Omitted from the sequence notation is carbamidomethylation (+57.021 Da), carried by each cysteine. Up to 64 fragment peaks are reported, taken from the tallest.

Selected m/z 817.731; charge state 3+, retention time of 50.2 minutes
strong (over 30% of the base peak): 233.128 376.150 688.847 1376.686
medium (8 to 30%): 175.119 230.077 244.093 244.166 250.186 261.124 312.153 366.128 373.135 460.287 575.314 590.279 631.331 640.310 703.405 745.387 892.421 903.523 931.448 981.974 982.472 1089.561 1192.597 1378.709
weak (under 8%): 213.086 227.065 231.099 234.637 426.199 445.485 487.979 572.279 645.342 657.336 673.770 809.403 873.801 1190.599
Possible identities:
1. (+26)-YADLTEDQLPSCESLKDTIAR | 85%
Mods: an acetaldehyde adduct on the N-terminus
Explained intensity: 76%
Species: Mus musculus
Peak assignments: 175.119 -> y1, 460.287 -> y4, 575.314 -> y5, 703.405 -> y6, 903.523 -> y8, 1192.597 -> y10, 640.310 -> y11++, 1376.686 -> y12, 688.847 -> y12++, 745.387 -> y13++, 809.403 -> y14++, 931.448 -> y16++, 981.974 -> y17++, 261.124 -> b2, 376.150 -> b3, 590.279 -> b5, 572.279 -> b5-H2O, 233.128 -> a2, 213.086 -> internal-TE-H2O, 231.099 -> internal-TE, 244.093 -> internal-DQ, 373.135 -> internal-EDQ, 982.472 -> y17++ M+1

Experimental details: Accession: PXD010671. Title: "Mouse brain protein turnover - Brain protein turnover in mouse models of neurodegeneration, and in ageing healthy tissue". Species sampled: Mus musculus. Sample details: medium: heavy lysine (13C6-lysine) diet. Enzyme: trypsin. Acquisition: HCD on Q Exactive.